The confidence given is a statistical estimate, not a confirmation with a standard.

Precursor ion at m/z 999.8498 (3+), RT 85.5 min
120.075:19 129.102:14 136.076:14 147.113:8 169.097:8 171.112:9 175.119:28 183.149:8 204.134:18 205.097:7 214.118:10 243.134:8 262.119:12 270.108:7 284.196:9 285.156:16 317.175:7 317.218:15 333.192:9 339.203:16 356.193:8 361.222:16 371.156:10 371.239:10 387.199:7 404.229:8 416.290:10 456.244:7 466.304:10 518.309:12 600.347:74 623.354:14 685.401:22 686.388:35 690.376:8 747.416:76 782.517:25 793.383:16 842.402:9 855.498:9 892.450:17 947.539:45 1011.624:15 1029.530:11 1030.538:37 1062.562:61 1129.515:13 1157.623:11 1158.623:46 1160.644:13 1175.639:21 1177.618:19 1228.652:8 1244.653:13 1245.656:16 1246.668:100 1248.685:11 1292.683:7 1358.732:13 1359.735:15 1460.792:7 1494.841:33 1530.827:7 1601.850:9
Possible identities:
  GGVSATTTANPGDPLQANVAIDSLFPAASVR, probability 0.90
Modified residues: none; Molecular formula: C129H209N37O45; Calculated monoisotopic mass: 2996.5203 Da; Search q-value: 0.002; From protein: IPTL-CTERM protein sorting domain-containing protein (MELA_00855, A0A564ZIL9); Organism: Candidatus Methylomirabilis
Peak labels: y12 (1246.668) | y7 (747.416) | y6 (600.347) | y10 (1062.562) | y11-NH3 (1158.623) | y9 (947.539) | y1 (175.119) | y11 (1175.639) | PLQ internal (339.203) | y3 (361.222) | ANV internal (285.156) | PLQANV internal (623.354) | b13 (1129.515) | y11-H2O (1157.623) | b3 (214.118) | VAI internal (284.196) | VA internal (171.112) | b10-H2O (842.402) | PA internal (169.097) | ANVA internal (356.193) | y15 (1530.827) | PGD internal (270.108)

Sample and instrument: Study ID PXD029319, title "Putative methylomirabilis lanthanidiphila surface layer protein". Sample: Candidatus Methylomirabilis lanthanidiphila. Sample conditions: material: enriched S-layer patches from bioreactor enrichment culture; medium: nitrite mineral medium with methane; extract: S-layer enrichment (SDS boiling, ultracentrifugation). Digestion of the proteins employed trypsin. Run on Q Exactive.